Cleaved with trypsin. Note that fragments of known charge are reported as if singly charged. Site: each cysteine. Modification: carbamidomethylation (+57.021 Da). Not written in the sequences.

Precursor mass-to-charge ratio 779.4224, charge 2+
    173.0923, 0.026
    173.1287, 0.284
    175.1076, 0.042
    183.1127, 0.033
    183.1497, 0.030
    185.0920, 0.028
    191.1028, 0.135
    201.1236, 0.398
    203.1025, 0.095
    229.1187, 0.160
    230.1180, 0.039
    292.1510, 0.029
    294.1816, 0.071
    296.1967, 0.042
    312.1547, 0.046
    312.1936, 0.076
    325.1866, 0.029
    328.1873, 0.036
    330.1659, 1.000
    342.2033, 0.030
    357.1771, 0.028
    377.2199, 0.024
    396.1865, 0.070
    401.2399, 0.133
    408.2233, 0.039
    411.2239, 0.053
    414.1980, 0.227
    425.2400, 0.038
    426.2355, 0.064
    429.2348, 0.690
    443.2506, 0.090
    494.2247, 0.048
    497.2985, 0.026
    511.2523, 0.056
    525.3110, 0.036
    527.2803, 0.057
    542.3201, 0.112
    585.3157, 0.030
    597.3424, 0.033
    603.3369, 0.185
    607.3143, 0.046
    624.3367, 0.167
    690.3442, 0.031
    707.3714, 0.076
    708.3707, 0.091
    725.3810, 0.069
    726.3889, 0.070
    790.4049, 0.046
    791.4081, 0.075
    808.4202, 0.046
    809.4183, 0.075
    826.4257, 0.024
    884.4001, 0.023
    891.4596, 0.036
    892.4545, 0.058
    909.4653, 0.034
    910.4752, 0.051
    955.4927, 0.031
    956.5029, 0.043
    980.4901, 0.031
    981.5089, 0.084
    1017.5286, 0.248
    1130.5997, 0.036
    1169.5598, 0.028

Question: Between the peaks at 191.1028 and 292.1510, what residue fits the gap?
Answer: Between the peaks lies a gap of 101.0482, matching threonine (T), for which the residue mass is 101.0477.

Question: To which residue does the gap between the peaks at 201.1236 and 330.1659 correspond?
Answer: The gap is 129.0423, which matches glutamate (E), residue mass 129.0426.

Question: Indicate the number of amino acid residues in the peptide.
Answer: It has 15 residues.

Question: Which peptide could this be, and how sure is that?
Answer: TVEVIPTTNPLTTTA (99%)

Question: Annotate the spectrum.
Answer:
y2-18 173.0923
a2 173.1287
int(TT-28) 175.1076
b2-18 183.1127
int(TT-18) 185.0920
y2 191.1028
b2 201.1236
int(TT) 203.1025
int(VE) 229.1187
y3 292.1510
int(IPT-18) 294.1816
b3-18 312.1547
int(IPT) 312.1936
int(NPL) 325.1866
int(VEV) 328.1873
b3 330.1659
int(EVI) 342.2033
a4 401.2399
b4-18 411.2239
int(PTTN) 414.1980
int(TNPL) 426.2355
b4 429.2348
int(PTTNP) 511.2523
b5 542.3201
y6 603.3369
int(PTTNPL) 624.3367